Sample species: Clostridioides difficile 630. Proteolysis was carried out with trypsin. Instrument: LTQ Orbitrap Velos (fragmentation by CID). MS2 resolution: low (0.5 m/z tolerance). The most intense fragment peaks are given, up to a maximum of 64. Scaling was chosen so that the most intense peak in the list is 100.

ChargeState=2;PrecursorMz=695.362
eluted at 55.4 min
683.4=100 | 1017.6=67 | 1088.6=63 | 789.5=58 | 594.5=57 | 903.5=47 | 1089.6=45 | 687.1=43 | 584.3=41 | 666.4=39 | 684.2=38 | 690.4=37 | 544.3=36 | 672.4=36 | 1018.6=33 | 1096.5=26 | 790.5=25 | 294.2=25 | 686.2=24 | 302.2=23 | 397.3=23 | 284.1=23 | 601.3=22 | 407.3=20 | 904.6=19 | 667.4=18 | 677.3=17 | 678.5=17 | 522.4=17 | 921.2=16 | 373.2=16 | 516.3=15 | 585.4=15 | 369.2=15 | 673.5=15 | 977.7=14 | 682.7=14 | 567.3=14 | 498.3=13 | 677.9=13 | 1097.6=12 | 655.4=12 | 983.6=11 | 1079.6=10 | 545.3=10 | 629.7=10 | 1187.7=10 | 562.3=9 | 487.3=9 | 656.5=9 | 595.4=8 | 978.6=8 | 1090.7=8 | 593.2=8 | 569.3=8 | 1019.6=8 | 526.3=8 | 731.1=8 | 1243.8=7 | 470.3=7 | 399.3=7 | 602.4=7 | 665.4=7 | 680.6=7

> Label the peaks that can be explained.
294.2 = y2; 407.3 = y3; 522.4 = y4; 593.2 = y5; 690.4 = y6; 789.5 = y7; 903.5 = y8; 1017.6 = y9; 1088.6 = y10; 1187.7 = y11; 594.5 = y11 2+; 302.2 = b3; 373.2 = b4; 487.3 = b5; 601.3 = b6; 983.6 = b10; 1096.5 = b11; 1243.8 = b12; 284.1 = b3-H2O; 470.3 = b5-NH3; 584.3 = b6-NH3; 683.4 = b7-NH3; 1079.6 = b11-NH3; 585.4 = b6-NH3 13C; 602.4 = b6 13C; 684.2 = b7-NH3 13C; 790.5 = y7 13C; 904.6 = y8 13C; 1018.6 = y9 13C; 1089.6 = y10 13C; 1097.6 = b11 13C

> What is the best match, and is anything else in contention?
MAVANNVPADIFK (confidence 0.99)